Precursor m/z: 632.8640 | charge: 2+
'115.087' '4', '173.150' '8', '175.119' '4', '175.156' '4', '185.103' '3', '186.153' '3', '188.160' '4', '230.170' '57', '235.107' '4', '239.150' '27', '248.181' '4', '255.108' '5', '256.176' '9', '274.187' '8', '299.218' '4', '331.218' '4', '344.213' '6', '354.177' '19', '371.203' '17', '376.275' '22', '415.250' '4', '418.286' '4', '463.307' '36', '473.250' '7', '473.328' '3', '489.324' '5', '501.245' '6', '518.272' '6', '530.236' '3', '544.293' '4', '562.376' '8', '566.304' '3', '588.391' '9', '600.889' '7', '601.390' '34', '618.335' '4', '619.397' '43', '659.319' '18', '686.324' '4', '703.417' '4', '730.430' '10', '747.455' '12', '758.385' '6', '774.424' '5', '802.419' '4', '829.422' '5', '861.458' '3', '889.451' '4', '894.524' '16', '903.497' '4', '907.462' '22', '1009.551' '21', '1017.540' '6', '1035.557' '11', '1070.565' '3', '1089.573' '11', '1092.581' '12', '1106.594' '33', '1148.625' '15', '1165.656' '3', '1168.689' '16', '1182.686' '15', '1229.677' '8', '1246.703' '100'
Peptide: VRDFQGVSK[TMT6plex] (0.99)
Calculated monoisotopic mass: 1263.7138 Da
Share of listed intensity explained: 49%
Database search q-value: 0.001
Organism: Staphylococcus aureus
Neutral mass: 1263.713 Da
Marked peaks:
'115.087' '4' [?], '173.150' '8' [?], '175.119' '4' [?], '175.156' '4' [?], '185.103' '3' [?], '186.153' '3' [?], '188.160' '4' [?], '230.170' '57' [intact tag], '235.107' '4' [?], '239.150' '27' [b2-NH3], '248.181' '4' [?], '255.108' '5' [?], '256.176' '9' [b2], '274.187' '8' [?], '299.218' '4' [?], '331.218' '4' [?], '344.213' '6' [?], '354.177' '19' [b3-NH3], '371.203' '17' [b3], '376.275' '22' [y1], '415.250' '4' [?], '418.286' '4' [?], '463.307' '36' [y2], '473.250' '7' [?], '473.328' '3' [?], '489.324' '5' [?], '501.245' '6' [b4-NH3], '518.272' '6' [b4], '530.236' '3' [?], '544.293' '4' [?], '562.376' '8' [y3], '566.304' '3' [?], '588.391' '9' [?], '600.889' '7' [?], '601.390' '34' [y4-H2O], '618.335' '4' [?], '619.397' '43' [y4], '659.319' '18' [?], '686.324' '4' [b6-NH3], '703.417' '4' [?], '730.430' '10' [y5-NH3], '747.455' '12' [y5], '758.385' '6' [?], '774.424' '5' [a7], '802.419' '4' [b7], '829.422' '5' [?], '861.458' '3' [a8], '889.451' '4' [b8], '894.524' '16' [y6], '903.497' '4' [?], '907.462' '22' [?], '1009.551' '21' [y7], '1017.540' '6' [?], '1035.557' '11' [?], '1070.565' '3' [?], '1089.573' '11' [?], '1092.581' '12' [?], '1106.594' '33' [?], '1148.625' '15' [y8-NH3], '1165.656' '3' [y8], '1168.689' '16' [?], '1182.686' '15' [?], '1229.677' '8' [?], '1246.703' '100' [?]

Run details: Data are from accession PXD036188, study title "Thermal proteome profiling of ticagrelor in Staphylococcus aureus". The sample derives from Staphylococcus aureus. Sample details: tmt mix: ticagrelor doses and temperatures (2D thermal proteome profiling). enzyme=trypsin. Instrument of acquisition: Q Exactive.